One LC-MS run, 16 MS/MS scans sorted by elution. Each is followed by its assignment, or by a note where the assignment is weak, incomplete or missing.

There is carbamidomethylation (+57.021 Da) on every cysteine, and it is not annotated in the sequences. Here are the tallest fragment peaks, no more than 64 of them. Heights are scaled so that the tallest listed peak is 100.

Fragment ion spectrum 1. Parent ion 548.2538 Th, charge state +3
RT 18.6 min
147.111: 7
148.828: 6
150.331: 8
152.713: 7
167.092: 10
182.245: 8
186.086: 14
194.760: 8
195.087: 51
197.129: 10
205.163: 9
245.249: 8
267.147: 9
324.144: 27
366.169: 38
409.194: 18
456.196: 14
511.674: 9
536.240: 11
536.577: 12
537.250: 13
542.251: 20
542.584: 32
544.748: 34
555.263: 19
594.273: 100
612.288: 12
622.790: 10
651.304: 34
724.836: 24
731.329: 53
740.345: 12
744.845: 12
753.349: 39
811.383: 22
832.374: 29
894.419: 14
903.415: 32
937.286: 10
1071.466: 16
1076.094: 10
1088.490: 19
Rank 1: HGFGGVGQATHGQHN(-nh3)R
Certainty: favoured
Fragment matches: 594.27 (y5) | 731.33 (y6) | 195.09 (b2) | 753.35 (y15++) | 366.17 (y6++) | 651.30 (y13++) | 544.75 (y10++) | 903.42 (y8) | 542.58 (parent-NH3+++) | 832.37 (y7) | 324.14 (b3-H2O) | 724.84 (y14++) | 811.38 (b9) | 542.25 (parent-H2O+++) | 555.26 (b6) | 1088.49 (y10) | 409.19 (y3) | 1071.47 (y10-NH3) | 186.09 (int. GQ) | 456.20 (b5) | 894.42 (b10-H2O) | 537.25 (y4) | 740.35 (b8) | 744.85 (y15-NH3++) | 612.29 (b7) | 536.24 (y10-NH3++) | 622.79 (y12++) | 167.09 (a2)

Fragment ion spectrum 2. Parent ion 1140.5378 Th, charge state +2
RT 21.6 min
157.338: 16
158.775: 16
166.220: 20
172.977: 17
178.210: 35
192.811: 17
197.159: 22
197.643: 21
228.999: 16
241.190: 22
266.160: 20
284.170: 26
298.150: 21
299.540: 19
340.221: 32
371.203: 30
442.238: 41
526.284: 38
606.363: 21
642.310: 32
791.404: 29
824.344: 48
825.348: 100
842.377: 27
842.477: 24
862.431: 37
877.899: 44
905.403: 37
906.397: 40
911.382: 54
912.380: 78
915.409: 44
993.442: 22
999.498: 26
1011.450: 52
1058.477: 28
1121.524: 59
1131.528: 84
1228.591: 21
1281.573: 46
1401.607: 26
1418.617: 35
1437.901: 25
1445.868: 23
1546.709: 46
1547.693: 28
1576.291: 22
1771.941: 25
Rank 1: (ac)-ILAADAHGAHGTAHGESAEASHK
Certainty: favoured
Fragment matches: 1131.53 (parent-H2O++) | 1546.71 (y16) | 1281.57 (y13) | 915.41 (y9) | 877.90 (y18++) | 442.24 (y4) | 526.28 (b5) | 862.43 (b9) | 1418.62 (y14) | 340.22 (b3) | 642.31 (y6) | 371.20 (y3) | 791.40 (b8) | 1058.48 (b22-H2O++) | 842.38 (y17++) | 999.50 (b10) | 1401.61 (y14-NH3) | 284.17 (y2) | 241.19 (a2) | 1228.59 (b13) | 266.16 (y2-H2O)

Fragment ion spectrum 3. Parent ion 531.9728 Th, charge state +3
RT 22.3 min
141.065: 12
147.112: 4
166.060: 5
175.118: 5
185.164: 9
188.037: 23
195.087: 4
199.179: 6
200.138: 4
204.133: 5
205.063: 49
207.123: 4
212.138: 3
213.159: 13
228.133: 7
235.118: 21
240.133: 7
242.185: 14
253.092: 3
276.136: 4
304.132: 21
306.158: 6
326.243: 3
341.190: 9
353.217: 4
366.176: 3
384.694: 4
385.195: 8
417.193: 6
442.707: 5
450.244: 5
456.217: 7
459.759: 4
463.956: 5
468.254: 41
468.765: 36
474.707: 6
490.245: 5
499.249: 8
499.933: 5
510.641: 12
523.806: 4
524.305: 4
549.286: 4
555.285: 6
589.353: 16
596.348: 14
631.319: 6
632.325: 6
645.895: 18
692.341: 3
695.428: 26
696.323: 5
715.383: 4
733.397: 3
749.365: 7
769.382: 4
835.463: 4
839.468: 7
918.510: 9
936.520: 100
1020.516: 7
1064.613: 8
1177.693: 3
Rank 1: GM(ox)VIIKPGSVKPH(ox)AK
Certainty: uncertain
Runners-up: GM(ox)VIIKPGSVKP(ox)HAK (outside chance)
Positional isomers that this scan does not fully resolve.
Fragment matches, taking the likeliest candidate: 936.52 (y9) | 205.06 (b2) | 468.25 (y4) | 468.77 (y9++) | 304.13 (b3) | 645.90 (y12++) | 589.35 (y11++) | 596.35 (y5) | 242.19 (int. IK) | 213.16 (int. VI) | 141.07 (b2-CH4SO) | 510.64 (parent-CH4SO+++) | 918.51 (y9-H2O) | 185.16 (int. VI-CO) | 1064.61 (y10) | 240.13 (b3-CH4SO) | 839.47 (y8) | 450.24 (y4-H2O) | 463.96 (y13+++) | 524.31 (y10-H2O++ isotope) | 147.11 (y1) | 276.14 (a3) | 459.76 (y9-H2O++) | 353.22 (b4-CH4SO) | 200.14 (y2-H2O) | 523.81 (y10-H2O++) | 1177.69 (y11) | 326.24 (int. VII)

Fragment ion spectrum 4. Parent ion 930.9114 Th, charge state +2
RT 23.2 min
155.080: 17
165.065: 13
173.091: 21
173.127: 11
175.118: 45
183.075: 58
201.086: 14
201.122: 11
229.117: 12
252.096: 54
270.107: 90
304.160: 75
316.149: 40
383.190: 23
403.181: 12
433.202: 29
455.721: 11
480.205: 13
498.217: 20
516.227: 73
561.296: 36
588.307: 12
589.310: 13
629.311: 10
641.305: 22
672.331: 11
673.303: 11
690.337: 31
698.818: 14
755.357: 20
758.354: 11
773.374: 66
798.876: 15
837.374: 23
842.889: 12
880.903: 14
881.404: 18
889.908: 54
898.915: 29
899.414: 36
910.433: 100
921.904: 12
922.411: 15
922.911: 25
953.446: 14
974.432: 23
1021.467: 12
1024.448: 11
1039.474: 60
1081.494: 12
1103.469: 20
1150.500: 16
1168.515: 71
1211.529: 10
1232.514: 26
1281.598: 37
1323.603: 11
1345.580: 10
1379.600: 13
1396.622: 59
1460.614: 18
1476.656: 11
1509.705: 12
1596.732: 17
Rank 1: (ac)-ASSLDLEEHM(ox)EKEER
Certainty: probable
Explained intensity: 77%; Bond coverage: 12 of 14
Fragment matches: 910.43 (y7-CH4SO) | 270.11 (b3-H2O) | 304.16 (y2) | 516.23 (b5) | 1168.52 (y9-CH4SO) | 773.37 (y6-CH4SO) | 1039.47 (y8-CH4SO) | 1396.62 (y11-CH4SO) | 183.08 (b2-H2O) | 175.12 (y1) | 316.15 (int. SLD) | 1281.60 (y10-CH4SO) | 561.30 (y4) | 899.41 (parent-CH4SO++ isotope) | 690.34 (y5) | 433.20 (y3) | 898.92 (parent-CH4SO++) | 1232.51 (y9) | 922.91 (parent-H2O++ 2nd isotope) | 837.37 (y6) | 383.19 (b4-H2O) | 974.43 (y7) | 641.31 (y10-CH4SO++) | 173.09 (a2) | 1103.47 (y8) | 498.22 (b5-H2O) | 1460.61 (y11) | 1596.73 (y13-CH4SO) | 922.41 (parent-H2O++ isotope) | 201.09 (b2) | 229.12 (int. LD) | 1509.71 (y12-CH4SO) | 921.90 (parent-H2O++) | 403.18 (int. SSLD) | 1024.45 (b9) | 673.30 (y10++) | 758.35 (b7) | 672.33 (y5-H2O) | 173.13 (int. SL-CO) | 201.12 (int. SL) | 629.31 (b6)

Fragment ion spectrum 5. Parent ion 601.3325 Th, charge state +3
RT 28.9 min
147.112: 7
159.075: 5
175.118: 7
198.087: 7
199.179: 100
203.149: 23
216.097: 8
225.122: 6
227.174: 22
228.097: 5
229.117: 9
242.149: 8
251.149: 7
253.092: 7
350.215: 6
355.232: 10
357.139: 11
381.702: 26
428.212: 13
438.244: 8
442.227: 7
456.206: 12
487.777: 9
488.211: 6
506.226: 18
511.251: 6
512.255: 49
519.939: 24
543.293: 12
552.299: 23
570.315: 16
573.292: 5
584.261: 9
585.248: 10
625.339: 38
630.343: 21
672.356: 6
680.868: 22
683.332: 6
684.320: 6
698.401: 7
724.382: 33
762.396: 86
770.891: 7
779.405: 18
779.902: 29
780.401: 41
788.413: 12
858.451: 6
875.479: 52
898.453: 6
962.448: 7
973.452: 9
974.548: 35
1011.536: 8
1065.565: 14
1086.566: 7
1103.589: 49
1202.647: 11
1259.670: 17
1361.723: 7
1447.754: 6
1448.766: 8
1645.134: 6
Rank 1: IIQSTGVEVIHLGHDR(me2)
Certainty: probable
Explained intensity: 77%; Bond coverage: 12 of 15
Fragment matches: 199.18 (a2) | 762.40 (y6) | 875.48 (y7) | 512.26 (y4) | 1103.59 (y9) | 780.40 (y14-NH3++ isotope) | 625.34 (y5) | 974.55 (y8) | 724.38 (y13++) | 779.90 (y14-NH3++) | 381.70 (y6++) | 203.15 (y1) | 552.30 (y9++) | 227.17 (b2) | 680.87 (y12++) | 630.34 (y11++) | 779.41 (y14-H2O++) | 1259.67 (y11) | 788.41 (y14++) | 543.29 (y9-H2O++) | 1202.65 (y10) | 355.23 (b3) | 229.12 (int. VE) | 487.78 (y8++) | 242.15 (int. IQ) | 216.10 (int. QS) | 1448.77 (y13 isotope) | 438.24 (y7++) | 253.09 (int. HD) | 1086.57 (y9-NH3) | 251.15 (int. IH) | 198.09 (int. QS-H2O) | 1447.75 (y13) | 350.22 (int. VIH) | 672.36 (y12-NH3++) | 858.45 (y7-NH3) | 159.08 (int. TG)

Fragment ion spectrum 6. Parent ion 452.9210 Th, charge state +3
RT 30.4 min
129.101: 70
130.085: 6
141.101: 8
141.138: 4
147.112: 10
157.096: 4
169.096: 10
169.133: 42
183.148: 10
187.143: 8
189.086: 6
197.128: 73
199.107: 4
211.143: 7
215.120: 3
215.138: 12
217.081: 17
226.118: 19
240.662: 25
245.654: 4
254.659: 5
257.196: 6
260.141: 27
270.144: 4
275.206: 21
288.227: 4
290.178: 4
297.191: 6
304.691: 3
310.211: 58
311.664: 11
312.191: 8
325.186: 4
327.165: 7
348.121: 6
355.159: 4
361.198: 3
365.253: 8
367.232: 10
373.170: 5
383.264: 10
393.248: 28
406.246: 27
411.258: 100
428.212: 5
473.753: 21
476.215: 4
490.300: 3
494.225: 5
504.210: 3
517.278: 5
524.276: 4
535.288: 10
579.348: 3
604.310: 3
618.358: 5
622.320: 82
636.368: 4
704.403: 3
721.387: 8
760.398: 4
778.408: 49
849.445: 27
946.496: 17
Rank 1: (+26)-VALTPAGVSEMKK
Certainty: probable
Explained intensity: 89%; Bond coverage: 11 of 12
Fragment matches: 411.26 (b4) | 622.32 (y5) | 197.13 (b2) | 129.10 (y1-H2O) | 310.21 (b3) | 778.41 (y7) | 169.13 (a2) | 393.25 (b4-H2O) | 406.25 (y3) | 260.14 (int. MK) | 849.45 (y8) | 473.75 (y9++) | 275.21 (y2) | 226.12 (int. PAG) | 217.08 (int. SE) | 946.50 (y9) | 215.14 (int. LT) | 311.66 (y5++) | 383.26 (a4) | 535.29 (y4) | 169.10 (int. PA) | 147.11 (y1) | 721.39 (y6) | 141.10 (int. PA-CO) | 312.19 (int. LTP) | 187.14 (int. LT-CO) | 327.17 (int. TPAG) | 130.09 (y1-NH3) | 189.09 (int. SE-CO) | 257.20 (y2-H2O) | 348.12 (int. SEM) | 618.36 (b7-H2O) | 373.17 (int. GVSE) | 517.28 (y4-H2O) | 636.37 (b7) | 476.22 (int. SEMK) | 325.19 (int. PAGV) | 524.28 (y10++) | 760.40 (y7-H2O) | 199.11 (int. TP) | 157.10 (int. GV) | 270.14 (int. TPA) | 579.35 (b6) | 361.20 (y6++) | 490.30 (b5-H2O) | 604.31 (y5-H2O)

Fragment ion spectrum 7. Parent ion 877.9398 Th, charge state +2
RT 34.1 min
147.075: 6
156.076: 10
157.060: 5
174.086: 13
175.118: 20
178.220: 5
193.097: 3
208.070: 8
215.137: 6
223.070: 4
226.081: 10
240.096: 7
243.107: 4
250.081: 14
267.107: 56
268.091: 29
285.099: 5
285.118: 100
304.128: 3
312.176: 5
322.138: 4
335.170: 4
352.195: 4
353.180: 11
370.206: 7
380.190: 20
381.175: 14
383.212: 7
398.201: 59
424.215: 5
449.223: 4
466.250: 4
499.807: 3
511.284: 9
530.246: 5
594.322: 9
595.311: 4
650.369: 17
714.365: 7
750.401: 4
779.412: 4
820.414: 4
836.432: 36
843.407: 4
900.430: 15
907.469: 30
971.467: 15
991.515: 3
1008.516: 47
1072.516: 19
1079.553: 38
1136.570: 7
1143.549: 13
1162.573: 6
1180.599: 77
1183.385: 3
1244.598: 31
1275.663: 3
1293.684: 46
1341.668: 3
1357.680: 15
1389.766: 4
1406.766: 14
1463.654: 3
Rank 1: (ac)-NQLLTATAGEAIM(ox)AHR
Certainty: favoured
Fragment matches: 285.12 (b2) | 1180.60 (y12-CH4SO) | 398.20 (b3) | 267.11 (b2-H2O) | 1008.52 (y10-CH4SO) | 1293.68 (y13-CH4SO) | 1079.55 (y11-CH4SO) | 836.43 (y8-CH4SO) | 1244.60 (y12) | 907.47 (y9-CH4SO) | 268.09 (b2-NH3) | 380.19 (b3-H2O) | 175.12 (y1) | 1072.52 (y10) | 650.37 (y6-CH4SO) | 971.47 (y9) | 900.43 (y8) | 1357.68 (y13) | 1406.77 (y14-CH4SO) | 381.18 (b3-NH3) | 1143.55 (y11) | 511.28 (b4) | 594.32 (b5-H2O) | 370.21 (a3) | 383.21 (y3) | 714.37 (y6) | 215.14 (int. LT) | 530.25 (y4) | 312.18 (y2) | 157.06 (b1) | 843.41 (y7) | 466.25 (y4-CH4SO) | 779.41 (y7-CH4SO)

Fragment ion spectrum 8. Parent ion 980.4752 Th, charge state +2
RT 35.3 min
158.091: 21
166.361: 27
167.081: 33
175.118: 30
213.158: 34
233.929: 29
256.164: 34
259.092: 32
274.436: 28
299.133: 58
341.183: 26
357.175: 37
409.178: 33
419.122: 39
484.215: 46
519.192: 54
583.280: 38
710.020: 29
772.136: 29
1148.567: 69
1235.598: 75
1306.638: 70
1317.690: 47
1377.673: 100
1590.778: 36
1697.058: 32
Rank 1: (ac)-AANAGGVAASGLEMTQNSIR
Certainty: outside chance
Fragment matches: 1377.67 (y13) | 1235.60 (y11) | 1306.64 (y12) | 1148.57 (y10) | 299.13 (b3) | 484.22 (b6) | 583.28 (b7) | 1590.78 (y16) | 167.08 (b2-H2O) | 409.18 (b5-H2O) | 175.12 (y1) | 158.09 (y1-NH3)

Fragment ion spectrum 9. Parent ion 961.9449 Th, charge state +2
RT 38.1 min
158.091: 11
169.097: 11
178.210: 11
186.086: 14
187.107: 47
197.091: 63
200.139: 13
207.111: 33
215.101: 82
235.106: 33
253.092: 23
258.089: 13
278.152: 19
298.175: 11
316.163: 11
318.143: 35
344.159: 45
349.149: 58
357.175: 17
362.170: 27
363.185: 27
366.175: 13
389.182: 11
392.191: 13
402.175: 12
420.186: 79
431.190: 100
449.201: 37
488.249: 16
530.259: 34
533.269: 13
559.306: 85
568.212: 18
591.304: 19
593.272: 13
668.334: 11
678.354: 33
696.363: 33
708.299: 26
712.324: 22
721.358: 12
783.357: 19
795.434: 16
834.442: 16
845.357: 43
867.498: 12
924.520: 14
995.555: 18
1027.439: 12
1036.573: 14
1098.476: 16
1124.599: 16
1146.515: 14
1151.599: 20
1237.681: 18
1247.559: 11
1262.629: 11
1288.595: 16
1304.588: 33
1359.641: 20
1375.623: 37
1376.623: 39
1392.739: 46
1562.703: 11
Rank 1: (+26)-STFSVAGTSTLHDWEMK
Certainty: probable
Explained intensity: 43%; Bond coverage: 11 of 16
Fragment matches: 431.19 (b4-H2O) | 215.10 (b2) | 197.09 (b2-H2O) | 187.11 (a2) | 344.16 (b3-H2O) | 845.36 (y6) | 1376.62 (y12 isotope) | 1375.62 (y12) | 449.20 (b4) | 530.26 (b5-H2O) | 1304.59 (y11) | 362.17 (b3) | 708.30 (y5) | 278.15 (y2) | 568.21 (int. HDWE) | 1146.52 (y9) | 593.27 (y4) | 366.18 (int. LHD) | 1247.56 (y10) | 389.18 (y3-H2O)

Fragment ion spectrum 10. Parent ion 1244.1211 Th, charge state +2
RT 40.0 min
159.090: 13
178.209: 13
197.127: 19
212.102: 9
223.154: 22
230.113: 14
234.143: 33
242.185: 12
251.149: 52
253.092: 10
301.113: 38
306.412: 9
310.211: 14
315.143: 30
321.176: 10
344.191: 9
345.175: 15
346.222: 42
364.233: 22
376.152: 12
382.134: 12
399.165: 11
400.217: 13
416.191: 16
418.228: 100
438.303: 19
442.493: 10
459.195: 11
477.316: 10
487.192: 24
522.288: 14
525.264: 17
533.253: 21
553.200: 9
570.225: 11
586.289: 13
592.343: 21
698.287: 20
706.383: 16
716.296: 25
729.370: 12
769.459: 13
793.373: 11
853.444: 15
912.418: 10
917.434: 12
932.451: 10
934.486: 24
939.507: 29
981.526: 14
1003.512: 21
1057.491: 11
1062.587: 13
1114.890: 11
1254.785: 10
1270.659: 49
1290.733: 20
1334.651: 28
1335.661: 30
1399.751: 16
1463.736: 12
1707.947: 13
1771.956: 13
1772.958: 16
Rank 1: N(deam)GQWQTPVIKPYAPILM(ox)DPSSK
Certainty: probable
Explained intensity: 50%; Bond coverage: 11 of 21
Fragment matches: 418.23 (y4) | 1270.66 (y12-CH4SO) | 301.11 (b3) | 234.14 (y2) | 1335.66 (y12 isotope) | 939.51 (y9-CH4SO) | 1334.65 (y12) | 716.30 (b6) | 487.19 (b4) | 1003.51 (y9) | 533.25 (y5) | 698.29 (b6-H2O) | 438.30 (int. PVIK) | 416.19 (int. WQT) | 1772.96 (y16 isotope) | 310.21 (int. PVI) | 159.09 (immonium W) | 400.22 (y4-H2O) | 1771.96 (y16) | 586.29 (int. PILM(ox)D) | 729.37 (y7-CH4SO) | 376.15 (int. LM(ox)D) | 459.20 (a4) | 793.37 (y7) | 321.18 (y3) | 912.42 (b8)

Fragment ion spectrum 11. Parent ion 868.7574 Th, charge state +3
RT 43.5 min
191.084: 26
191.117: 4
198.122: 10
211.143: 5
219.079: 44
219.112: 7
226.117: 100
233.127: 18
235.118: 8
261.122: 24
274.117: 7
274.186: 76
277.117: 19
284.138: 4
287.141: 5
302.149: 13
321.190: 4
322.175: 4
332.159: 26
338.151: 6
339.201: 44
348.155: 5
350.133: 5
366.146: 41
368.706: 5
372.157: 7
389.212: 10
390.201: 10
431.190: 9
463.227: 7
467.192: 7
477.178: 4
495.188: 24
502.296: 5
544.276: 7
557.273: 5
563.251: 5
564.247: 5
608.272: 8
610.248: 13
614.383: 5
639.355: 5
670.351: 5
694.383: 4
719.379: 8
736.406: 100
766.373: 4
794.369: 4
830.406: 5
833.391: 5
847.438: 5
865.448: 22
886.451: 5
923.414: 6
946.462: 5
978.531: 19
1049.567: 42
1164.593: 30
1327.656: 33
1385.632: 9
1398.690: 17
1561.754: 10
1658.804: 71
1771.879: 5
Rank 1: M(ox)AFELPQLPYAYDALEPHIDAR(me2)
Certainty: probable
Explained intensity: 92%; Bond coverage: 18 of 21
Fragment matches: 736.41 (y6) | 226.12 (int. PQ) | 274.19 (y2) | 1658.80 (y14) | 219.08 (b2) | 339.20 (int. LPQ) | 1049.57 (y9) | 366.15 (b3) | 1327.66 (y11) | 1164.59 (y10) | 191.08 (a2) | 332.16 (int. PYA) | 495.19 (b4) | 261.12 (int. PY) | 865.45 (y7) | 978.53 (y8) | 277.12 (int. FE) | 233.13 (int. PY-CO) | 1398.69 (y12) | 610.25 (int. PYAYD) | 302.15 (b3-CH4SO) | 390.20 (int. FEL) | 1561.75 (y13) | 389.21 (y3) | 198.12 (int. PQ-CO) | 431.19 (b4-CH4SO) | 719.38 (y6-NH3) | 608.27 (b5) | 235.12 (int. PH) | 467.19 (a4) | 463.23 (int. PHID) | 219.11 (int. AF) | 544.28 (b5-CH4SO) | 338.15 (a3) | 350.13 (int. AYD) | 1771.88 (y15) | 502.30 (y4) | 847.44 (y7-H2O) | 946.46 (b8) | 639.36 (y5) | 670.35 (int. PQLPYA) | 368.71 (y6++) | 211.14 (int. LP) | 348.16 (int. AFE) | 886.45 (y15++) | 477.18 (b4-H2O) | 191.12 (int. AF-CO)

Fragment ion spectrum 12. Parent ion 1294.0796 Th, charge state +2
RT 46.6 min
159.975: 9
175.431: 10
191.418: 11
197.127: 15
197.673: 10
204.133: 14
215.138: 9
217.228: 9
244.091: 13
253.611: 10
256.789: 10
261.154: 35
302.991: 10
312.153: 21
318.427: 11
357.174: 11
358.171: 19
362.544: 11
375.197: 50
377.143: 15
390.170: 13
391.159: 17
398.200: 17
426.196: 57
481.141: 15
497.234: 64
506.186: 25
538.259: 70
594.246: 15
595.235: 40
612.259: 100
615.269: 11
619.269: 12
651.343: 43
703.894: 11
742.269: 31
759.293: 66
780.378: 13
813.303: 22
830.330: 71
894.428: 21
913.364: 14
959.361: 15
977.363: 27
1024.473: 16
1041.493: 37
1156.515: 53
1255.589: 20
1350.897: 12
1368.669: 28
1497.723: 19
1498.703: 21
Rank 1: (ac)-LGDNADMAM(ox)IELVDFNELYNGGK
Certainty: uncertain
Fragment matches: 830.33 (b8) | 538.26 (y5) | 759.29 (b7) | 1156.52 (y10) | 375.20 (y4) | 651.34 (y6) | 1041.49 (y9) | 261.15 (y3) | 742.27 (b7-NH3) | 1368.67 (y12) | 977.36 (b9) | 506.19 (int. DFNE) | 813.30 (b8-NH3) | 894.43 (y8) | 1255.59 (y11) | 358.17 (y4-NH3) | 1497.72 (y13) | 391.16 (int. FNE) | 1024.47 (y9-NH3) | 959.36 (b9-H2O) | 377.14 (int. DFN) | 204.13 (y2) | 913.36 (b9-CH4SO) | 244.09 (int. NE) | 780.38 (y7) | 390.17 (int. M(ox)IE) | 357.17 (int. NEL)

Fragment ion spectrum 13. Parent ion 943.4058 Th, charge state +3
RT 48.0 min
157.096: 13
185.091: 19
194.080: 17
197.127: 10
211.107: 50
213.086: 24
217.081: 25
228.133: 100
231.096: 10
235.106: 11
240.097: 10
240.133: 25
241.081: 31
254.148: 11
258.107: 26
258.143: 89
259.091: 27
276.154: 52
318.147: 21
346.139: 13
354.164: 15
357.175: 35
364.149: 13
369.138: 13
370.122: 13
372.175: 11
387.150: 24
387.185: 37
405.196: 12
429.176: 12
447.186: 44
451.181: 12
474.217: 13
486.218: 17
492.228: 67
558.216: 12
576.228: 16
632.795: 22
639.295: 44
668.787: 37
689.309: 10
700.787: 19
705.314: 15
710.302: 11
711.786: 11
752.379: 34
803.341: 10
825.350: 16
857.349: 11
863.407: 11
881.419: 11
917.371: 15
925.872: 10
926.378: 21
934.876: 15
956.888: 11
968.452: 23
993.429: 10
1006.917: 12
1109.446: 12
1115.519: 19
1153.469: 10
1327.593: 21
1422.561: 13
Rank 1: VQEELM(ox)GIPSFDTPDFSELFSEEK plus a calcium ion in place of two protons (+37.947 Da), site not determined
Certainty: probable
Fragment matches: 228.13 (b2) | 258.14 (y2-H2O) | 492.23 (y4) | 276.15 (y2) | 211.11 (b2-NH3) | 447.19 (int. ELM(ox)G) | 639.30 (y5) | 387.19 (y3-H2O) | 357.18 (b3) | 752.38 (y6) | 241.08 (int. EE-H2O) | 259.09 (int. EE) | 258.11 (int. QE) | 217.08 (int. SE) | 213.09 (int. PD) | 387.15 (int. QEE) | 968.45 (y8) | 318.15 (int. LM(ox)G) | 1327.59 (y11) | 185.09 (int. PS) | 1115.52 (y9) | 486.22 (b4) | 576.23 (int. PDFSE) | 354.16 (int. EEL-H2O) | 364.15 (int. FSE) | 157.10 (int. PS-CO) | 474.22 (y4-H2O) | 346.14 (int. FSE-H2O) | 369.14 (int. QEE-H2O) | 405.20 (y3) | 956.89 (y16++) | 881.42 (y7) | 372.18 (int. EEL) | 235.11 (int. SF) | 863.41 (y7-H2O) | 231.10 (int. EE-CO) | 689.31 (int. PDFSEL) | 240.10 (int. QE-H2O)

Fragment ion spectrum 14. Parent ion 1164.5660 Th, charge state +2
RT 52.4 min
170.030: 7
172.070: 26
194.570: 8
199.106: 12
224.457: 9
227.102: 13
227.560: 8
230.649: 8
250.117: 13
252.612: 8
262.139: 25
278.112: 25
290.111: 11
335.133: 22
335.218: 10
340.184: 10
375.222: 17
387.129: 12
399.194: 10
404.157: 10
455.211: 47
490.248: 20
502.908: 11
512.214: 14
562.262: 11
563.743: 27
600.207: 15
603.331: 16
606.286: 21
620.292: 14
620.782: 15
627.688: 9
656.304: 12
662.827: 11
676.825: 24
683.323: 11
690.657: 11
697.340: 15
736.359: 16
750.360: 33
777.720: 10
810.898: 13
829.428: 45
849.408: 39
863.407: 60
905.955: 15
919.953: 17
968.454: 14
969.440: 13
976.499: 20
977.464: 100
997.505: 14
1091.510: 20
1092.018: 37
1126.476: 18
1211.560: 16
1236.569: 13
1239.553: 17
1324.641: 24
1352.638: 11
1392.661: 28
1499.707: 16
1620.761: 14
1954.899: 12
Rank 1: GNYNLGVLEQIIFPEIDIDK plus a calcium ion in place of two protons (+37.947 Da), site not determined
Certainty: probable
Fragment matches: 455.21 (int. PEID) | 829.43 (y7) | 172.07 (b2) | 262.14 (y2) | 1324.64 (a12) | 335.13 (b3) | 490.25 (y4) | 976.50 (y8) | 1126.48 (b10) | 1239.55 (b11) | 375.22 (y3) | 603.33 (y5) | 1499.71 (b13) | 1211.56 (a11) | 997.51 (y17++) | 683.32 (int. PEIDID) | 1352.64 (b12) | 562.26 (b5) | 340.18 (int. PEI)

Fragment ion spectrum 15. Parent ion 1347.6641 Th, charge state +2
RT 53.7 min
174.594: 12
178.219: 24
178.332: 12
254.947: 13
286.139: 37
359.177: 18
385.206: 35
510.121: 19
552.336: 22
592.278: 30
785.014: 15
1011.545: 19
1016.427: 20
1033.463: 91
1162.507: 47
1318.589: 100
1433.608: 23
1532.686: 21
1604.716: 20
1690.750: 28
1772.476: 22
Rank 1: VLDGLVFLFSAVDGVEPQSETNW(ox)R
Certainty: outside chance
Fragment matches: 1318.59 (y11) | 1033.46 (y8) | 1162.51 (y9) | 286.14 (int. LDG) | 385.21 (b4) | 592.28 (y4) | 1690.75 (y15) | 1433.61 (y12) | 1532.69 (y13) | 1016.43 (y8-NH3) | 359.18 (y2-H2O)

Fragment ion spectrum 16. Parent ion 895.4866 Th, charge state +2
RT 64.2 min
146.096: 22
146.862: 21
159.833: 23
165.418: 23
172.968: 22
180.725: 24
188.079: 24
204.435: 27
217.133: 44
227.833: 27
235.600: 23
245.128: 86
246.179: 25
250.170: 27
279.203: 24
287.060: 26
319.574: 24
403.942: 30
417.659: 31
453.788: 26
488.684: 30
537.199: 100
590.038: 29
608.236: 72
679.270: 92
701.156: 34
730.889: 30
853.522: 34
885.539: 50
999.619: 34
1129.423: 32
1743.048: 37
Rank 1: (ac)-FAEM(ox)AALIEGVLAAVVK
Certainty: uncertain
Fragment matches: 537.20 (b4) | 679.27 (b6) | 608.24 (b5) | 885.54 (y9) | 246.18 (y2)

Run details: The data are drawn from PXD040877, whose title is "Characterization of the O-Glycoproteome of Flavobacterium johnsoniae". Sample organism: Flavobacterium johnsoniae UW101. Proteolysis: trypsin. Instrument used: Orbitrap Fusion Lumos.